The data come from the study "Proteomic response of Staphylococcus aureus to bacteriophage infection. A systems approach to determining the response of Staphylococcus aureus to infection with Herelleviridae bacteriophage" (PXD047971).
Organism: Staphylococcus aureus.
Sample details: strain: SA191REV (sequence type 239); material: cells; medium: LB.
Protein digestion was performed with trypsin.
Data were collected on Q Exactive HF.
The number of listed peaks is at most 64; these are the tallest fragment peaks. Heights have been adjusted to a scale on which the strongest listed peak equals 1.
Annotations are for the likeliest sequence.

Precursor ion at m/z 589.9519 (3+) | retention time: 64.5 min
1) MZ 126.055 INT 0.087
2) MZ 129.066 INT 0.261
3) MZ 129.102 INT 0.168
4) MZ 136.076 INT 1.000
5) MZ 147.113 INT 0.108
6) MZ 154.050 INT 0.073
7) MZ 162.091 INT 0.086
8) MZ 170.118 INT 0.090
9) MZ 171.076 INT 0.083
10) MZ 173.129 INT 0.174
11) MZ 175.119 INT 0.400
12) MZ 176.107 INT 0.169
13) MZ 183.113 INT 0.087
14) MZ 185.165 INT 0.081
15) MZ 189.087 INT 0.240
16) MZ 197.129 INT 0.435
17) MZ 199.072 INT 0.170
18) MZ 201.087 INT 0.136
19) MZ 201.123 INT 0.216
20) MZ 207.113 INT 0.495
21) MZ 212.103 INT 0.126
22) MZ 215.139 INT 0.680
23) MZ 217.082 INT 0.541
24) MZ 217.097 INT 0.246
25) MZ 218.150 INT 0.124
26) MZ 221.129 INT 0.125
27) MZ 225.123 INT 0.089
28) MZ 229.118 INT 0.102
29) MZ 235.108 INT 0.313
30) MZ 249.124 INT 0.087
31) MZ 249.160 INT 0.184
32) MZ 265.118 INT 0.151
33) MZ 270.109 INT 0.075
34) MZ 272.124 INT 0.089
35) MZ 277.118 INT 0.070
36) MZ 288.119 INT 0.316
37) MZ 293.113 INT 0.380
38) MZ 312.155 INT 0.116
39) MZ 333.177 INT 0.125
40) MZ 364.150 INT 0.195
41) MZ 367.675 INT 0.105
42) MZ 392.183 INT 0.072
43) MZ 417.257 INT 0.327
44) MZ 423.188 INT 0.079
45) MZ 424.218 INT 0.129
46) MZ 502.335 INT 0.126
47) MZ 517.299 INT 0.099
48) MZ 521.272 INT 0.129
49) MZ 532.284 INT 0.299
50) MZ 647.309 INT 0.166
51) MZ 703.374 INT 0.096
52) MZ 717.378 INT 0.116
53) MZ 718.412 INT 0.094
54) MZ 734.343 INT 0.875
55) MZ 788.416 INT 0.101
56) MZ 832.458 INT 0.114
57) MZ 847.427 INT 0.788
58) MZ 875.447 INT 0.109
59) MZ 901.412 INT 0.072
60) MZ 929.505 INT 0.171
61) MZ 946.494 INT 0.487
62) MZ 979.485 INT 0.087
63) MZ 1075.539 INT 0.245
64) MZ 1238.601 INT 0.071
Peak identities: y1 +R (175.119), y3 +NK (417.257), y4 +D (532.284), y5 +D (647.309), y6 +S (734.343), y6^2+ (367.675), y7 +L (847.427), y7^2+ (424.218), y8 +V (946.494), y9 +E (1075.539), y10 +Y (1238.601), b2-18 (225.123), b3-18 (312.155), a2 (215.139), int IS-28 (173.129), int IS-18 (183.113), int SE-28 (189.087), int SE-18 (199.072), int EA (201.087), int IS (201.123), int SE (217.082), int EV (229.118), int YE-28 (265.118), int SEA-18 (270.109), int SEA (288.119), int YE (293.113), int EAY (364.150), int YEV (392.183), Y immonium (136.076)
Candidates, best first:
1. EISEAYEVLSDDNKR, probability 99%
Modifications: none
Formula: C74H118N20O30
Precursor mass error: +0.9 ppm
Intensity explained: 63%
Bonds covered: 9 of 14
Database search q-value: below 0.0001
From protein: Chaperone protein DnaJ (dnaJ, P45555)
Location: 48-62
Precursor neutral mass: 1766.834 Da
Another precursor seems to contribute: FSASAAEAIDAK (2+), giving y1 (147.113), y2 (218.150), b2 (235.108), y3 (333.177), y5 (517.299), y7 (717.378), y8 (788.416), y9 (875.447)